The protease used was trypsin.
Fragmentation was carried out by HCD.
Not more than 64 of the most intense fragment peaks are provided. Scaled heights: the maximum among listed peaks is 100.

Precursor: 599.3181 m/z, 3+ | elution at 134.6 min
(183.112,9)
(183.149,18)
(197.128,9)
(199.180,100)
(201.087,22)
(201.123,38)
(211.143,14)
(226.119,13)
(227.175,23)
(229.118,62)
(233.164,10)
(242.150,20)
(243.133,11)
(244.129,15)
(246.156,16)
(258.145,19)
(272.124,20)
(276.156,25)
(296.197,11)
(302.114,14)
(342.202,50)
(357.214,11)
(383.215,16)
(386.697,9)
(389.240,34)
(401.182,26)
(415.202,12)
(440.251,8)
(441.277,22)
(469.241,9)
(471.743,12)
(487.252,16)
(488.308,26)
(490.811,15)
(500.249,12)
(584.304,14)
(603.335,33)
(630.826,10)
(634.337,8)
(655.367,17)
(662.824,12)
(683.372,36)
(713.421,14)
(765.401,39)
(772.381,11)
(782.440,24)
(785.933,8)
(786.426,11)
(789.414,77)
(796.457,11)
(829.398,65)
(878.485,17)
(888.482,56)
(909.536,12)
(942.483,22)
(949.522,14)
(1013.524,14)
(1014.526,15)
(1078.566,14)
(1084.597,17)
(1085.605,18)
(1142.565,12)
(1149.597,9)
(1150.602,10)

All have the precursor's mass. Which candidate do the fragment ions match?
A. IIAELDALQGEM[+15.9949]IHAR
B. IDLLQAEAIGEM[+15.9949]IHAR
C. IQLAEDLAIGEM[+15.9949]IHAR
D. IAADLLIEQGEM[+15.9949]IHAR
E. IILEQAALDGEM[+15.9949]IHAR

Final answer: B, IDLLQAEAIGEM[+15.9949]IHAR. b and y ions that find a matching peak: 8 for A, 12 for B, 10 for C, 6 for D and 7 for E.

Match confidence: 99%
Assigned peaks:
201.123: a2
229.118: b2
242.150: internal AIG
246.156: y2
272.124: internal AEA
342.202: b3
383.215: y3
386.697: y6^2
415.202: y7^2
471.743: y8^2
662.824: y12-NH3^2
765.401: y7-CH4SO
772.381: y6
829.398: y7
878.485: y8-CH4SO
942.483: y8
949.522: y9-CH4SO
1013.524: y9
1014.526: y9+i
1078.566: y10-CH4SO
1142.565: y10
1149.597: y11-CH4SO
1150.602: y11-CH4SO+i